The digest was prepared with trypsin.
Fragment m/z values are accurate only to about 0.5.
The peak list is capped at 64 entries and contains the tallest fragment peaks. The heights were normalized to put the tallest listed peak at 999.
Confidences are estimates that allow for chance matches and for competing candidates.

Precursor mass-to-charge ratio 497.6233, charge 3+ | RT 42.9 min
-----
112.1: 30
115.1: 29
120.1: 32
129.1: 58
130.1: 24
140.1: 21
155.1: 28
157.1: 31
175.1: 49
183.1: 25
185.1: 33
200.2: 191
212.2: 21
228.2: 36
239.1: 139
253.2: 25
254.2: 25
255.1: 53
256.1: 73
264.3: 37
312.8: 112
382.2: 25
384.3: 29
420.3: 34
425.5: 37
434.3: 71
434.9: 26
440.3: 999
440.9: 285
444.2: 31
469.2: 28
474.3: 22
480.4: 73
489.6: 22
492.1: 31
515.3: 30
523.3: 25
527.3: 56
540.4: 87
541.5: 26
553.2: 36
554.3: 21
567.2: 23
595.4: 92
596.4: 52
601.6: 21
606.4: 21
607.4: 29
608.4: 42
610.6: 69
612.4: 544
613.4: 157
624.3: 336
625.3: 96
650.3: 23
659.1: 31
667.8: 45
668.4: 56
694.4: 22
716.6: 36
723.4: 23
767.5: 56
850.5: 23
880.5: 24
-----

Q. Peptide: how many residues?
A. 13 residues in total.

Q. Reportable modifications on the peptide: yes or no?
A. None.

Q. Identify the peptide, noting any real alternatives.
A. RNILDVRPPASPR 0.99

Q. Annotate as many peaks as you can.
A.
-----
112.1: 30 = unassigned
115.1: 29 = unassigned
120.1: 32 = unassigned
129.1: 58 = a1
130.1: 24 = unassigned
140.1: 21 = unassigned
155.1: 28 = unassigned
157.1: 31 = unassigned
175.1: 49 = y1
183.1: 25 = unassigned
185.1: 33 = unassigned
200.2: 191 = unassigned
212.2: 21 = unassigned
228.2: 36 = unassigned
239.1: 139 = unassigned
253.2: 25 = b2-H2O
254.2: 25 = unassigned
255.1: 53 = unassigned
256.1: 73 = unassigned
264.3: 37 = unassigned
312.8: 112 = y6^2
382.2: 25 = unassigned
384.3: 29 = b3
420.3: 34 = unassigned
425.5: 37 = unassigned
434.3: 71 = unassigned
434.9: 26 = unassigned
440.3: 999 = y8^2
440.9: 285 = unassigned
444.2: 31 = unassigned
469.2: 28 = unassigned
474.3: 22 = unassigned
480.4: 73 = unassigned
489.6: 22 = unassigned
492.1: 31 = unassigned
515.3: 30 = unassigned
523.3: 25 = unassigned
527.3: 56 = y5
540.4: 87 = unassigned
541.5: 26 = unassigned
553.2: 36 = unassigned
554.3: 21 = unassigned
567.2: 23 = unassigned
595.4: 92 = b5-NH3
596.4: 52 = unassigned
601.6: 21 = unassigned
606.4: 21 = unassigned
607.4: 29 = unassigned
608.4: 42 = unassigned
610.6: 69 = unassigned
612.4: 544 = b5
613.4: 157 = b5 iso1
624.3: 336 = y6
625.3: 96 = y6 iso1
650.3: 23 = unassigned
659.1: 31 = unassigned
667.8: 45 = unassigned
668.4: 56 = unassigned
694.4: 22 = unassigned
716.6: 36 = unassigned
723.4: 23 = unassigned
767.5: 56 = unassigned
850.5: 23 = unassigned
880.5: 24 = unassigned
-----

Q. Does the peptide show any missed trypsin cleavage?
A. 1, C-terminal to R1.